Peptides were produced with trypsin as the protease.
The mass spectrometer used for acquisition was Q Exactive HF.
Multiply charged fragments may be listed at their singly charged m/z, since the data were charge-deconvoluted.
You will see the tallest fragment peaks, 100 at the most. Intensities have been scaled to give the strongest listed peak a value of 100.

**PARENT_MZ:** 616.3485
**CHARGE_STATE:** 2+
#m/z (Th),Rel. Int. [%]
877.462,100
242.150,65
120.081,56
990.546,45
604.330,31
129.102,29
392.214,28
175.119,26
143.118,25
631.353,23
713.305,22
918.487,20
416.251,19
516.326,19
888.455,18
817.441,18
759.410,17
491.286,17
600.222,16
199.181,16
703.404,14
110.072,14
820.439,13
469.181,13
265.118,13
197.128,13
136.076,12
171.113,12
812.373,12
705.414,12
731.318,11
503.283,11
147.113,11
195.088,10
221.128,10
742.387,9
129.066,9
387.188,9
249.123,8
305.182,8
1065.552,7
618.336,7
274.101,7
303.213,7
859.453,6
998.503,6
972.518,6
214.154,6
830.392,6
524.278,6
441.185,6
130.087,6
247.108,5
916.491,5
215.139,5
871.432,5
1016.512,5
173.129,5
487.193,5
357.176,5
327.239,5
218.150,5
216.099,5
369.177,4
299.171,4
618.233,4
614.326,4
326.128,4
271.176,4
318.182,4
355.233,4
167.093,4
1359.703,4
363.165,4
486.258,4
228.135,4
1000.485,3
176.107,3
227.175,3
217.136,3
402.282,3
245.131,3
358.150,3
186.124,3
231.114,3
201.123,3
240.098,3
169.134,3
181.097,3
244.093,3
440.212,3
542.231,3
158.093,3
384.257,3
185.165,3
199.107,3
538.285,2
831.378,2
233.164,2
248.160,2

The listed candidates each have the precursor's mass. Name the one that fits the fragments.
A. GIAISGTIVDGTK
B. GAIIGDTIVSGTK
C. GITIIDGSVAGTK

Option B.

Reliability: confident, 99%
Peak identities:
147.113	y1 +K
248.160	y2 +T
305.182	y3 +G
392.214	y4 +S
491.286	y5 +V
705.414	y7 +TI
820.439	y8 +D
877.462	y9 +G
990.546	y10 +I
129.066	b2 +GA
242.150	b3 +I
355.233	b4 +I
129.102	y1-H2O
130.087	y1-NH3
859.453	y9-H2O
214.154	a3
327.239	a4
274.101	int(GDT)
387.188	int(IGDT)